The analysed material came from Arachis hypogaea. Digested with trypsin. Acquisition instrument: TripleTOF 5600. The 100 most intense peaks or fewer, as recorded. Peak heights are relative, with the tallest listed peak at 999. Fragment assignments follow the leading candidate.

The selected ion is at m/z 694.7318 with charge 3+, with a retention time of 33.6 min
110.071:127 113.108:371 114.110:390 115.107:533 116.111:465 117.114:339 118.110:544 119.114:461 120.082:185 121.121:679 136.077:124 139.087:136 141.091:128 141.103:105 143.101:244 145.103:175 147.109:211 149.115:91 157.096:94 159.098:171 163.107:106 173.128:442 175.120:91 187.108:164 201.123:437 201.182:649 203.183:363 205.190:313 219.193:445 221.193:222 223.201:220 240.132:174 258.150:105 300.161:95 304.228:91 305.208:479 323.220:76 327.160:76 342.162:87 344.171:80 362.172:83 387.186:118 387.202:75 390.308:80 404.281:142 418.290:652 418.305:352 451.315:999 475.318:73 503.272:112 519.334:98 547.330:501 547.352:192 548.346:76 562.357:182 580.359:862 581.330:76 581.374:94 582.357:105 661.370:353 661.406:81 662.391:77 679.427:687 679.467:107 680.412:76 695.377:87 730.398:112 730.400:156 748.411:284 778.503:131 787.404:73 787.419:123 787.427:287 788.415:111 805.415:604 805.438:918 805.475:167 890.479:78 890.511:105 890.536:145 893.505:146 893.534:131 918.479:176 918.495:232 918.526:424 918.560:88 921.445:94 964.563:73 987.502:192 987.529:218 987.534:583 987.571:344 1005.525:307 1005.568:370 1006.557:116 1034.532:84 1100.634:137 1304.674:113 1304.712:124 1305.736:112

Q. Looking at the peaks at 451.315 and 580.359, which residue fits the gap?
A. The gap is 129.044, which matches glutamate (E), residue mass 129.043.

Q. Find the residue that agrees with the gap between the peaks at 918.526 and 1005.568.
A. Observed difference: 87.042. Matching residue: serine (S). Residue mass: 87.032.

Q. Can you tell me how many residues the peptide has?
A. Residue count: 14.

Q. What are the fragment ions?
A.
451.315 y_1 +K(itraq8)
580.359 y_2 +E
679.427 y_3 +V
778.503 y_4 +V
893.534 y_5 +D
964.563 y_6 +A
418.290 b_1 +(itraq8)-L
547.330 b_2 +E
661.370 b_3 +N
748.411 b_4 +S
805.438 b_5 +G
918.526 b_6 +I
1005.568 b_7 +S
1304.712 b_10 +LAD
562.357 y_2-H2O
661.406 y_3-H2O
662.391 y_3-NH3
730.400 b_4-H2O
787.427 b_5-H2O
987.534 b_7-H2O
1100.634 b_8-H2O
390.308 a_1
519.334 a_2
173.128 IS-CO internal
201.123 IS internal
387.186 SLAD internal
113.108 reporter
114.110 reporter
115.107 reporter
116.111 reporter
117.114 reporter
118.110 reporter
119.114 reporter
121.121 reporter

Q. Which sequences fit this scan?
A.
  (itraq8)-LENSGISLADVVEK(itraq8)	very high

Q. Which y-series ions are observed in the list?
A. y1, y2, y3, y4, y5 and y6.